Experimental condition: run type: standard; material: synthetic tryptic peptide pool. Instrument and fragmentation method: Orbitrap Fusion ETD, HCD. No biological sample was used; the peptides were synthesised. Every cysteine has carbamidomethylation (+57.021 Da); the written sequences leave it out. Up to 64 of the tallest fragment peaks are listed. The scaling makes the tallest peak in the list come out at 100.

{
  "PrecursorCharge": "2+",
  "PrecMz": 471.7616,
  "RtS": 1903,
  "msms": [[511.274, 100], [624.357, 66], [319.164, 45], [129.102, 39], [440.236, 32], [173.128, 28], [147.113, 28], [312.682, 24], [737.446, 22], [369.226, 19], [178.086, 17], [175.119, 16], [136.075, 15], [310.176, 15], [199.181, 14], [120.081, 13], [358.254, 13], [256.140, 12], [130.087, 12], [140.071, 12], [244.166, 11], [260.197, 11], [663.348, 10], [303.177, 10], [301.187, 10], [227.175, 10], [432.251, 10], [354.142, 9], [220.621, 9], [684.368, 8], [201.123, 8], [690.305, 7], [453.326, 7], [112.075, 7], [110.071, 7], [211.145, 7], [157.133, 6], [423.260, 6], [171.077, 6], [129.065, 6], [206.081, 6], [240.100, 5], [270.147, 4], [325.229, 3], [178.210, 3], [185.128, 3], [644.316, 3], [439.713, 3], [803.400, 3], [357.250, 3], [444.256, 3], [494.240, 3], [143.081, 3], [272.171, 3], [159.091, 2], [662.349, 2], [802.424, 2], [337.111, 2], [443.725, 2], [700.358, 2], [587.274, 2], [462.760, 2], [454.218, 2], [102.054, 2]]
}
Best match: (+42.01)-YLIAHQR (likely) or (+42.01)-YLLAHQR (unlikely)
The I/L forms fit the peaks equally well.
Fragment annotation (first sequence): 110.07 immonium H, 136.08 immonium Y, 157.13 internal IA-CO, 175.12 y1, 178.09 a1, 185.13 internal IA, 199.18 internal LI-CO, 206.08 b1, 227.18 internal LI, 256.14 y4^2+, 303.18 y2, 312.68 y5^2+, 319.16 b2, 369.23 y6^2+, 432.25 b3, 440.24 y3, 462.76 p-H2O^2+, 511.27 y4, 624.36 y5, 737.45 y6